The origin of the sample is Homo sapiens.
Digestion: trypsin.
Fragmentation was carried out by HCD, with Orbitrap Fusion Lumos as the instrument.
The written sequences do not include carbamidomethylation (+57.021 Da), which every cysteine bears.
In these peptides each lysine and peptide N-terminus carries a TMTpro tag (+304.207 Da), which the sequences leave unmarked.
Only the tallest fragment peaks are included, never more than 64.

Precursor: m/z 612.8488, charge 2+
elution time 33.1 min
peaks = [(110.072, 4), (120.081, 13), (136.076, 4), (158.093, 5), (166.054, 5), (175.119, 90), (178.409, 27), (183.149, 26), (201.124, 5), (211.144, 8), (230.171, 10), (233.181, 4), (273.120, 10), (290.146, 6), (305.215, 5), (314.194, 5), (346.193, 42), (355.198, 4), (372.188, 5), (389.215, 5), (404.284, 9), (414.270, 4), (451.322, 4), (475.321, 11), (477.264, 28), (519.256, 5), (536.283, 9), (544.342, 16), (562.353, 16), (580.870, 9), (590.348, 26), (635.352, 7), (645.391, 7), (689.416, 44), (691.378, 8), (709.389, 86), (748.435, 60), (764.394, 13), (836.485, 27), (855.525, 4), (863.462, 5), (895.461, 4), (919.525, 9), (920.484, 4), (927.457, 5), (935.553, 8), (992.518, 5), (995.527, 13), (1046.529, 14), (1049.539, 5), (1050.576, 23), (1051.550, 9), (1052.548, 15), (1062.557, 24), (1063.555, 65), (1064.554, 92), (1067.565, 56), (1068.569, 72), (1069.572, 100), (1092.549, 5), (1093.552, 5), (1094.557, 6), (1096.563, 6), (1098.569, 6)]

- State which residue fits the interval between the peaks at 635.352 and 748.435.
  Here the gap is 113.083, a match for leucine or isoleucine (L/I) with its residue mass of 113.084.

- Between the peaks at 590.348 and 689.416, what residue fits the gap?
  The distance between the peaks is 99.068, which fits the residue mass of valine (V), 99.068.

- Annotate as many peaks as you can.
  y1 at 175.119; y2 at 290.146; y3 at 389.215; y4 at 536.283; y5 at 635.352; y6 at 748.435; y7 at 863.462; b2 at 477.264; b3 at 590.348; b4 at 689.416; b5 at 836.485; b6 at 935.553; b7 at 1050.576; y1-NH3 at 158.093; y2-NH3 at 273.120; y3-NH3 at 372.188; y4-NH3 at 519.256; a3 at 562.353; immonium F at 120.081; cleaved tag at 305.215

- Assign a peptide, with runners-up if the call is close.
  GDIVFVDR (very strong)